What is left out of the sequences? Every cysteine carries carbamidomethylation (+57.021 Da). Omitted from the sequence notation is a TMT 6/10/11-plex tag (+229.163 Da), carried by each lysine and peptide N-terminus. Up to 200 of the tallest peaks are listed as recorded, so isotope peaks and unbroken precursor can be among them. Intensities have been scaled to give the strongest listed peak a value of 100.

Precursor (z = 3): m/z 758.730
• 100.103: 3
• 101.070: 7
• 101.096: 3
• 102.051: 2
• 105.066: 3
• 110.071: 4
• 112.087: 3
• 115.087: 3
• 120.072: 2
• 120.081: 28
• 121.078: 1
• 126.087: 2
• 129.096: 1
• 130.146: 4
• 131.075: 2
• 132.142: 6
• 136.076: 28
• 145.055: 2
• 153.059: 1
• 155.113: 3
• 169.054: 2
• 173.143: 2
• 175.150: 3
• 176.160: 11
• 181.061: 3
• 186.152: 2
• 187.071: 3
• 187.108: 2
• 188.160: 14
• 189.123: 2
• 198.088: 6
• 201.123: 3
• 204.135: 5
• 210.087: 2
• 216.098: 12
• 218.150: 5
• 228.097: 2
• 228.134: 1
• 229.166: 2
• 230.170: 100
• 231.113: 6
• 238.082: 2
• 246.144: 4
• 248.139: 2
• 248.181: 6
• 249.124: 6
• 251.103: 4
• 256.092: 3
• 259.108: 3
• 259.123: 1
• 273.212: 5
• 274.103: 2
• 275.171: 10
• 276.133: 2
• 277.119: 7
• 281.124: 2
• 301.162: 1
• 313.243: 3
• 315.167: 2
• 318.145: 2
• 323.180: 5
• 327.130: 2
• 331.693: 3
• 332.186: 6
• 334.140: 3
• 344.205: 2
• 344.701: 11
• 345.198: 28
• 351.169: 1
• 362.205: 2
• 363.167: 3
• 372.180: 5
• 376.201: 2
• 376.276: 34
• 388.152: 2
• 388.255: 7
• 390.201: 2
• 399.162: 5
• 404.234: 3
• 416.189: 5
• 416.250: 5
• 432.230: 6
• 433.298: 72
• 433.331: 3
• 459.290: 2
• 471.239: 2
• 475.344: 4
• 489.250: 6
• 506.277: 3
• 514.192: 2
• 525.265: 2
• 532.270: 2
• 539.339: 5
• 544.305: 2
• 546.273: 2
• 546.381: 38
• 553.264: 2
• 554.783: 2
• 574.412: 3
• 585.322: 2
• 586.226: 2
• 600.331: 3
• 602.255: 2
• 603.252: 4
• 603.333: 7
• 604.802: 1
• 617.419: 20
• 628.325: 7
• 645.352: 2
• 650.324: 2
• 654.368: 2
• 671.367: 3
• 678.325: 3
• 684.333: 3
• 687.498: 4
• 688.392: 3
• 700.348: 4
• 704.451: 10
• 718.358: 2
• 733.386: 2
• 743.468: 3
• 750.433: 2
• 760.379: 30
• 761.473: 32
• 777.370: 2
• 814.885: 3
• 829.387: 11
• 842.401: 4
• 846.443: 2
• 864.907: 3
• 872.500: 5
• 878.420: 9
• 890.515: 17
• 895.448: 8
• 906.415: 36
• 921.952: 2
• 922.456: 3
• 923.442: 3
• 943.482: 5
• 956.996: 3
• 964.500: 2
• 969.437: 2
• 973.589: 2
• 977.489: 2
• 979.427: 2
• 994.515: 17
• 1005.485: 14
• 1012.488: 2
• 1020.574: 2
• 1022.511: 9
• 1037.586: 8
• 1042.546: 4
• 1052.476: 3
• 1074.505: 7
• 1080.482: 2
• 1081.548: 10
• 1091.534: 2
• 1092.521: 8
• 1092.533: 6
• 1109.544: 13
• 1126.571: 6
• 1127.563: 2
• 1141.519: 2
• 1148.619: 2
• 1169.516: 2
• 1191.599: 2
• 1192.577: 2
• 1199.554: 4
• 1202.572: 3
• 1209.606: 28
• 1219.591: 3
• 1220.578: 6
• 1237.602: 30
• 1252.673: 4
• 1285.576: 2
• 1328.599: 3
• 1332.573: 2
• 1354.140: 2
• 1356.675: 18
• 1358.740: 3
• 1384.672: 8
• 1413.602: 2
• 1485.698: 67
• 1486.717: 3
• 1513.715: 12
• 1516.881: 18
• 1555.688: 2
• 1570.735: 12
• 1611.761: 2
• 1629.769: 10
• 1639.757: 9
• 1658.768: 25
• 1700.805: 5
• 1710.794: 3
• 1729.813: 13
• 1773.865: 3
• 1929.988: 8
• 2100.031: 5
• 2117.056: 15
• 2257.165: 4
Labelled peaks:
* 230.170 = tag ion
* 433.298 = y(2)
* 546.381 = y(3)
* 906.415 = b(6)-NH3
* 376.276 = y(1)
* 761.473 = y(6)
* 1237.602 = b(9)
* 760.379 = b(5)
* 120.081 = F immonium
* 136.076 = Y immonium
* 345.198 = b(1)
* 1209.606 = a(9)
* 617.419 = y(4)
* 1356.675 = a(10)
* 890.515 = y(7)
* 994.515 = a(7)
* 1005.485 = b(7)-NH3
* 1109.544 = b(8)
* 1570.735 = b(12)
* 1513.715 = b(11)
* 216.098 = internal SQ
* 829.387 = b(13)^2
* 704.451 = y(5)
* 1081.548 = a(8)
* 1639.757 = b(13)-H2O
* 1022.511 = b(7)
* 1384.672 = b(10)
* 1037.586 = y(8)
* 895.448 = a(6)
* 1929.988 = y(16)
* 1092.521 = b(8)-NH3
* 101.070 = Q immonium
* 628.325 = b(4)-NH3
* 277.119 = internal FE
* 1220.578 = b(9)-NH3
* 249.124 = internal FE-CO
* 489.250 = b(3)
* 198.088 = internal SQ-H2O
* 432.230 = b(2)
* 416.189 = internal SGRD
* 872.500 = y(7)-H2O
* 323.180 = b(4)^2
* 372.180 = b(5)-NH3^2
* 130.146 = tag reporter
* 1252.673 = y(10)
* 923.442 = b(6)
* 743.468 = y(6)-H2O
* 404.234 = a(2)
* 1219.591 = b(9)-H2O
* 259.108 = internal FE-H2O
* 334.140 = internal FEG
* 864.907 = b(14)^2
* 187.071 = internal EG
* 112.087 = R-NH3 immonium
* 256.092 = internal EGS-H2O
* 363.167 = internal SQF
* 1710.794 = b(14)-H2O
* 546.273 = b(8)-H2O^2
* 1091.534 = b(8)-H2O
* 645.352 = b(4)
* 274.103 = internal EGS
* 471.239 = b(3)-H2O
* 315.167 = internal VSQ
* 1148.619 = y(9)-NH3
* 248.139 = internal QF-CO
* 187.108 = internal VS
* 276.133 = internal QF
* 301.162 = internal SGR
Likeliest peptide: DSGRDYVSQFEGSALGK
Assignment confidence: high, 99%
Intensity explained: 61% | Bonds covered: 16 of 16 | Source protein: Apolipoprotein A-I (APOA1, P02647) | Position in protein: 48-64

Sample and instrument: The sample originates from Homo sapiens. Experimental condition: material: secretome (cell culture supernatant). Proteins were cut into peptides with trypsin. Run on Q Exactive.